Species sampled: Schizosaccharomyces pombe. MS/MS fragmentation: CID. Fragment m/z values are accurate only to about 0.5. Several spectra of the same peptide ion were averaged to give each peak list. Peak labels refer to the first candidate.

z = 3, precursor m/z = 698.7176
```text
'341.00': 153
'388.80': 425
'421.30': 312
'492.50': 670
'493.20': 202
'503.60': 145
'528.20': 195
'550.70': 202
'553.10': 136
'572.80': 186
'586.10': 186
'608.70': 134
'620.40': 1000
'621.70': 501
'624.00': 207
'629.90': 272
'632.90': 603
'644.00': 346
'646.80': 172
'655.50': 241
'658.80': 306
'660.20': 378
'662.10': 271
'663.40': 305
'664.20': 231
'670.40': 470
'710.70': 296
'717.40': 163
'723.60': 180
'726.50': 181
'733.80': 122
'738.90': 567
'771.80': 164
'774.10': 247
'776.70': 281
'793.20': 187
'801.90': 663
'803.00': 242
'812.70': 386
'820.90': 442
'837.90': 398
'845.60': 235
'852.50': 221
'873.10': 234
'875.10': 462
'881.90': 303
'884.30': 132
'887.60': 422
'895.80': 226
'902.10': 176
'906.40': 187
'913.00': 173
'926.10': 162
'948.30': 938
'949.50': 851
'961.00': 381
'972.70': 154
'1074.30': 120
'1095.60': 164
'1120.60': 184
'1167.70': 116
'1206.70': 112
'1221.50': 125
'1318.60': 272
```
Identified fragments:
421.30 y3 +VFR
492.50 y4 +A
620.40 y6 +GA
776.70 y8 +VG
388.80 y8^2+
550.70 y11^2+ +PII
875.10 y17^2+
632.90 y18^3+ +F
660.20 b12^2+
837.90 b17^2+
961.00 b19^2+ +VF
801.90 y16^2+ or b16^2+
Best match: VVFFGDDSKPIIVGGAAVFR (confidence 90%)
Chemical formula: C99H152N24O26
Monoisotopic mass: 2093.1310 Da
Intensity explained: 30%
Bonds covered: 8 of 19
From protein: tRNA wybutosine-synthesizing protein 4 (ppm2, O60157)
Position in protein: 590-609